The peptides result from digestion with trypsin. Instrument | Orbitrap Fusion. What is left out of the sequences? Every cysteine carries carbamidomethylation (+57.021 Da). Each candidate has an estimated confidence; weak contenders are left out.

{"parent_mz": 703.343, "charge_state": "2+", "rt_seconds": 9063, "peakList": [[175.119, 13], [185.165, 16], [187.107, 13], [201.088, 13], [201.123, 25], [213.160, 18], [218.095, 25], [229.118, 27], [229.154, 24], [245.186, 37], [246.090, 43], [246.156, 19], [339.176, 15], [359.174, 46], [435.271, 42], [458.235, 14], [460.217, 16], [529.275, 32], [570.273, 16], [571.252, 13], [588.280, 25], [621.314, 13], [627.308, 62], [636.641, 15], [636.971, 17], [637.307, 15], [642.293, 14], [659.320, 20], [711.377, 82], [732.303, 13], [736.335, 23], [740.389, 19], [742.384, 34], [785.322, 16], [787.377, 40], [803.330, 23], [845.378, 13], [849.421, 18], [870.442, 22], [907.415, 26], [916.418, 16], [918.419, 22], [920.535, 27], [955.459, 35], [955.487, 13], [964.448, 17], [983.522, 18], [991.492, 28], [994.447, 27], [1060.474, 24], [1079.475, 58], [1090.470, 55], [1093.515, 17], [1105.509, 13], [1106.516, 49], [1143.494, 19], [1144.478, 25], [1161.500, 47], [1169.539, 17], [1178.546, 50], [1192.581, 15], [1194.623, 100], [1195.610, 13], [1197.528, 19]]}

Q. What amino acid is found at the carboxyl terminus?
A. Leucine or isoleucine, symbol L/I.

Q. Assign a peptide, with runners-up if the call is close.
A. NMITGAAQMDGAIL
Confidence: 0.99
Other possibilities: none found

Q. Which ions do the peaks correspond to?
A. 218.095 [a2] | 245.186 [y2] | 246.090 [b2] | 359.174 [b3] | 460.217 [b4] | 570.273 [b6-H2O] | 571.252 [b6-NH3] | 588.280 [b6] | 642.293 [b7-NH3] | 659.320 [b7] | 787.377 [b8] | 918.419 [b9] | 1090.470 [b11] | 1143.494 [b12-H2O] | 1144.478 [b12-NH3] | 1161.500 [b12]

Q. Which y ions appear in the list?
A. y2.